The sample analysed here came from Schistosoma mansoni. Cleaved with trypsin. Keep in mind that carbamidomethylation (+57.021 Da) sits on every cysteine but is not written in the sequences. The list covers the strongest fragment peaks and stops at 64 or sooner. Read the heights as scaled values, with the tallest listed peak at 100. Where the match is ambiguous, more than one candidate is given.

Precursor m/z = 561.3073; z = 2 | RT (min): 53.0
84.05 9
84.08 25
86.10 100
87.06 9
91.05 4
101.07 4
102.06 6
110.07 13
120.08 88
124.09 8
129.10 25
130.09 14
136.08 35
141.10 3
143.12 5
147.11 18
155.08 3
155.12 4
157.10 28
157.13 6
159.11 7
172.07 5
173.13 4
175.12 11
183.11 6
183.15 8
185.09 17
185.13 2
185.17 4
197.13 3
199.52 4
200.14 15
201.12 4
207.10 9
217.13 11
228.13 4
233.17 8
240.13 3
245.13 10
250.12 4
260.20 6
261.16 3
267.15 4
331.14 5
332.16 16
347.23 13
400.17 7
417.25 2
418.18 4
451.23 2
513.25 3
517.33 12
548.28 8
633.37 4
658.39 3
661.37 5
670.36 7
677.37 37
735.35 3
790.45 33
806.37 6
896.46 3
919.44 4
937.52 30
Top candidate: SPFICGISIK (99%)
Modified residues: only the fixed ones | Theoretical neutral mass: 1120.5951 Da | Mass error: +4.4 ppm | Protein: Formin binding protein and related proteins (A0A3Q0KHD4) | Protein's organism: Schistosoma mansoni | Measured neutral mass: 1120.600 Da | Order not shown by the fragments: S1-P2, G6-I7
Peak labels:
Imm-K-NH3 84.08
Imm-L/I 86.10
Imm-F 120.08
y1-H2O 129.10
y1-NH3 130.09
y1 147.11
a2 157.10
internal IS-CO 173.13
internal IS-H2O 183.11
b2 185.09
internal IS 201.12
internal PF-CO 217.13
internal FI-CO 233.17
internal PF 245.13
y2 260.20
internal FI 261.16
internal ICG 331.14
b3 332.16
y3 347.23
internal CGIS 418.18
y5 517.33
y6 677.37
y7 790.45
y8 937.52